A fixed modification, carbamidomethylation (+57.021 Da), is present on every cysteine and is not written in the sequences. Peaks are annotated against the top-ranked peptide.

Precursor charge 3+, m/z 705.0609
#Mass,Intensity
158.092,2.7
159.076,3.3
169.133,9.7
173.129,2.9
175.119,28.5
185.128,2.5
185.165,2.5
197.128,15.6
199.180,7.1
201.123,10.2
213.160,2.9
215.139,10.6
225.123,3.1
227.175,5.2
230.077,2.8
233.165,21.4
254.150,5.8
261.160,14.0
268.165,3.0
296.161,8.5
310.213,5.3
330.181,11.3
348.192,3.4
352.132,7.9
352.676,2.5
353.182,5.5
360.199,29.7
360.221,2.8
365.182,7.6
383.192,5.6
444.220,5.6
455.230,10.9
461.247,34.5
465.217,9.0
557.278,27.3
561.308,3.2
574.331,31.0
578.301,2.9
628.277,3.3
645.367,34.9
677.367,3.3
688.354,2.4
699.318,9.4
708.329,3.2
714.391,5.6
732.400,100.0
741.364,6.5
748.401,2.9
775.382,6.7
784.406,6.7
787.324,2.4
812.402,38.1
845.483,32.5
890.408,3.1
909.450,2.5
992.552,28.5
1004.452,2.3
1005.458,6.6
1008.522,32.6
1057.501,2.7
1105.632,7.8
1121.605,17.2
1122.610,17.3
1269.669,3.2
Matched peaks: y7 = 732.40 | b7 = 812.40 | y6 = 645.37 | y4 = 461.25 | b9 = 1008.52 | y8 = 845.48 | y5 = 574.33 | y3 = 360.20 | y9 = 992.55 | y1 = 175.12 | internal IF-CO = 233.17 | b10 isotope = 1122.61 | b10 = 1121.61 | internal PV = 197.13 | internal IF = 261.16 | internal LT = 215.14 | internal IS = 201.12 | internal PV-CO = 169.13 | b4 = 465.22 | internal GFM[Oxidation] = 352.13 | y10 = 1105.63 | a7 = 784.41 | b6 = 741.36 | y4-NH3 = 444.22 | y7-H2O = 714.39 | internal PVI = 310.21 | internal LYA = 348.19 | internal SA = 159.08 | b6-CH4SO = 677.37 | internal APV = 268.17 | internal IS-CO = 173.13 | b5 = 578.30 | internal VI = 213.16 | b7-CH4SO = 748.40 | y1-NH3 = 158.09 | b8 = 909.45 | internal VI-CO = 185.17 | internal AL = 185.13
Proposed peptide: LGFM[Oxidation]LYAPVIFISALTGQR (high)
Calculated monoisotopic mass: 2112.1442 Da | Error: +7.9 ppm | Matched intensity: 79% | Protein match: GTPase Der (der, A3DE77) | Location: 319-337 | Residues the ladder does not order: L1-M4, G17-Q18

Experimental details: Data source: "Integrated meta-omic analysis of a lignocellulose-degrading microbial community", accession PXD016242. Sample conditions: organism: SEM1b microbial consortium (Ruminiclostridium thermocellum, Coprothermobacter proteolyticus, Methanothermobacter thermautotrophicus and others); material: cells from culture; medium: spruce cellulose medium; time: 23 h. Proteins were digested with trypsin. Setup: Q Exactive, HCD.